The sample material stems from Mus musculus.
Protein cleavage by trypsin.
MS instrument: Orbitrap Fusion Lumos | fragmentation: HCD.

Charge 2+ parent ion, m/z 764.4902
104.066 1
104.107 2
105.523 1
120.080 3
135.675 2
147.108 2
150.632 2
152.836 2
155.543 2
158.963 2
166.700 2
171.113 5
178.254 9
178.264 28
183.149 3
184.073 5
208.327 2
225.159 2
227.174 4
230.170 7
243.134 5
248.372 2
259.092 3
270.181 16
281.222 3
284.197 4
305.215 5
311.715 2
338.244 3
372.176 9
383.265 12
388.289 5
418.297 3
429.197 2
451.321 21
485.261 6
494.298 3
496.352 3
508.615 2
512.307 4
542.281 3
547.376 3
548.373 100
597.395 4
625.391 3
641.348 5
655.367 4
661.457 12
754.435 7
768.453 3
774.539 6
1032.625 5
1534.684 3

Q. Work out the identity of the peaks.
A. 451.321 = y1, 548.373 = y2, 661.457 = y3, 774.539 = y4, 1032.625 = y6, 171.113 = b2, 270.181 = b3, 383.265 = b4, 496.352 = b5, 625.391 = b6, 754.435 = b7, 597.395 = a6, 227.174 = LL internal, 243.134 = LE internal, 259.092 = EE internal, 372.176 = LEE internal, 485.261 = LLEE internal, 305.215 = cleaved tag

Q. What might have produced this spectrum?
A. GIVLLEELLPK(tmtpro) (very strong)

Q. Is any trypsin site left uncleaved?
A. No site was missed.